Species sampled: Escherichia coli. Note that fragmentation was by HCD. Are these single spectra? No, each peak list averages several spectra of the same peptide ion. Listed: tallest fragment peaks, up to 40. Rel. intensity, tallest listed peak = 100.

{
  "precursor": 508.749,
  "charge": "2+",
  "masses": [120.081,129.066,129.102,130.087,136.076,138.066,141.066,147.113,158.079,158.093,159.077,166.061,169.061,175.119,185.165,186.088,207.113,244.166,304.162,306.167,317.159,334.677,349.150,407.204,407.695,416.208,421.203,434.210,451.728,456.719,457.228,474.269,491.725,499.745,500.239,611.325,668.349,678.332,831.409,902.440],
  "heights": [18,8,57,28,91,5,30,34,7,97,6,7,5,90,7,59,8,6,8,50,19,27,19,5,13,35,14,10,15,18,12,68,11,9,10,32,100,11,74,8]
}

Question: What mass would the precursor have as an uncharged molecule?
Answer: The expression (m/z − 1.00728) × 2 evaluates to 1015.483 Da.

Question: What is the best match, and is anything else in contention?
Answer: NAYGHGIER, very strong

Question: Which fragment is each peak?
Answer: 136.076 = immonium Y; 158.093 = a2; 169.061 = b2-17; 175.119 = y1; 186.088 = b2; 304.162 = y2; 306.167 = y5^2; 334.677 = y6^2; 349.150 = b3; 407.204 = y7-18^2; 407.695 = y7-17^2; 416.208 = y7^2; 451.728 = y8^2; 474.269 = y4; 499.745 = p-18^2; 500.239 = p-17^2; 611.325 = y5; 668.349 = y6; 831.409 = y7; 902.440 = y8

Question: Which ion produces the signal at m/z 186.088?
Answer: m/z 186.088: b2, the first 2 residues (NA), charge 1+.

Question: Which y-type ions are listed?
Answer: y1, y2, y4, y5, y6, y7 and y8.